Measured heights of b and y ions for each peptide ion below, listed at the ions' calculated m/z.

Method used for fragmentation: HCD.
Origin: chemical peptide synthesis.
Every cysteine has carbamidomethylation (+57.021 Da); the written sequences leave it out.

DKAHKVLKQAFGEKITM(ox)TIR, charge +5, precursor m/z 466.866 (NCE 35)
175.119 95 y1+
195.129 2 y3++
226.616 19 b4++
244.129 22 b2+
268.647 2 y4++
288.203 41 y2+
290.664 61 b5++
307.527 12 b8+++
315.166 29 b3+
319.171 12 y5++
340.198 27 b6++
350.214 25 b9+++
373.893 22 b10+++
375.713 3 y6++
389.251 73 y3+
396.740 15 b7++
404.553 7 y10+++
422.915 7 b11+++
439.760 54 y7++
452.225 32 b4+
460.787 32 b8++
484.937 3 b13+++
504.281 15 y8++
513.617 12 y13+++
524.817 15 b9++
532.792 100 y9++
536.286 27 y4+
560.335 15 b10++
565.330 12 b15+++
580.320 10 b5+
584.334 12 y15+++
606.326 54 y10++
627.033 7 y16+++
633.870 3 b11++
637.334 68 y5+
641.845 34 y11++
662.380 3 b12++
679.389 7 b6+
705.874 8 y12++
726.902 7 b13++
750.418 32 y6+
769.922 7 y13++
792.473 5 b7+
826.464 3 y14++
878.513 7 y7+
1064.577 3 y9+

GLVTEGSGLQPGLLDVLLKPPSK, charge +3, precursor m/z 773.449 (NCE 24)
171.113 12 b2+
270.181 17 b3+
371.229 13 b4+
428.250 27 y4+
500.271 5 b5+
556.345 7 y5+
557.293 4 b6+
644.325 5 b7+
669.429 4 y6+
688.929 41 y13++
752.958 11 y14++
809.501 5 y15++
838.011 30 y16++
881.527 19 y17++
910.038 100 y18++
974.559 51 y19++
1025.083 93 y20++
1074.617 12 y21++
1109.693 4 y10+
1376.851 19 y13+

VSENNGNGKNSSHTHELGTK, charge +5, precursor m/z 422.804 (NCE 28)
147.113 27 y1+
187.108 24 b2+
248.160 13 y2+
305.182 28 y3+
342.687 12 y6++
393.211 23 y7++
404.199 4 y11+++
418.266 29 y4+
430.193 8 b4+
461.741 23 y8++
465.904 23 y13+++
503.918 14 y14+++
505.257 11 y9++
522.925 41 y15+++
544.236 11 b5+
547.309 17 y5+
548.773 25 y10++
560.940 51 y16+++
598.954 100 y17+++
602.610 17 b17+++
605.794 65 y11++
641.968 13 y18+++
669.842 7 y12++
684.367 34 y6+
698.352 27 y13++
755.374 8 y14++
783.885 33 y15++
785.415 33 y7+
840.906 8 y16++
922.474 7 y8+
1096.538 2 y10+

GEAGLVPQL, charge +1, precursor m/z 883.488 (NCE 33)
187.071 3 b2+
258.108 9 b3+
260.160 11 y2+
315.130 7 b4+
357.213 100 y3+
428.214 15 b5+
456.282 5 y4+
527.282 4 b6+